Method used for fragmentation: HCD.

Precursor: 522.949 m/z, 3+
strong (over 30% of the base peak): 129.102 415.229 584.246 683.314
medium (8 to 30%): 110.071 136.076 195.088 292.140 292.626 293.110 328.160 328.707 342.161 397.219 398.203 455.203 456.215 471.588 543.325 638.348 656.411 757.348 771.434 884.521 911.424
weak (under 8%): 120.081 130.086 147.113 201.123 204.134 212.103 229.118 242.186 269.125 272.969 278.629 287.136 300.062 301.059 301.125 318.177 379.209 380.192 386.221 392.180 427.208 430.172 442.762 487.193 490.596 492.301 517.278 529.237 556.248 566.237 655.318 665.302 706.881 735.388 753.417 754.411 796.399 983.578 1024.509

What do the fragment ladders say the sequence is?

Precursor at m/z 522.949 and 3+, hence neutral mass 1565.825 Da.

y ions in order from the C-terminus, measured from water plus a proton (19.018):
y1 147.113: +128.095 = K
y2 204.134: +57.021 = G
y3 318.177: +114.043 = N
y4 415.229: +97.052 = P
y5 543.325: +128.096 = K
y6 656.411: +113.086 = L/I
y7 771.434: +115.023 = D
y8 884.521: +113.087 = L/I
y9 983.578: +99.057 = V
Interval from the last y ion to the full peptide (MH+): 583.25 = a stretch of undetermined residues

Starting from a proton (1.007), the b series reads from the N-terminus:
b ion 292.140: +291.133 = tentatively Q + Y, order unknown
b ion 455.203: +163.063 = Y
b ion 584.246: +129.043 = E
b ion 683.314: +99.068 = V
b ion 796.399: +113.085 = L/I
b ion 911.424: +115.025 = D
b ion 1024.509: +113.085 = L/I

That gives [291.133]YEVLDLKPNGK; these steps do not settle the rest. Any L could be I.

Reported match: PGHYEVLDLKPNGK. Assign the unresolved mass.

291.133 Da is PGH, whose residues add up to 291.133.
The peptide's calculated mass is 1565.820 Da.

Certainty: near certain, 99%
Marked peaks:
- imm H, 110.071
- y1-H2O, 129.102
- y1-NH3, 130.086
- imm Y, 136.076
- y1, 147.113
- int. GH, 195.088
- int. EV-CO, 201.123
- y2, 204.134
- int. PN, 212.103
- int. EV, 229.118
- int. LK, 242.186
- int. PNG, 269.125
- b3, 292.140
- b5++, 292.626
- y3, 318.177
- y6++, 328.707
- b6++, 342.161
- y7++, 386.221
- int. YEV, 392.180
- y4-H2O, 397.219
- y4-NH3, 398.203
- y4, 415.229
- a4, 427.208
- int. HYE, 430.172
- y8++, 442.762
- b4, 455.203
- b8++, 456.215
- y12+++, 471.588
- int. GHYE, 487.193
- y13+++, 490.596
- y9++, 492.301
- p-NH3+++, 517.278
- int. HYEV, 529.237
- y5, 543.325
- a5, 556.248
- b5-H2O, 566.237
- b5, 584.246
- y11++, 638.348
- a6, 655.318
- y6, 656.411
- b6-H2O, 665.302
- b6, 683.314
- y12++, 706.881
- y13++, 735.388
- y7-H2O, 753.417
- y7-NH3, 754.411
- y7, 771.434
- b7, 796.399
- y8, 884.521
- b8, 911.424
- y9, 983.578
- b9, 1024.509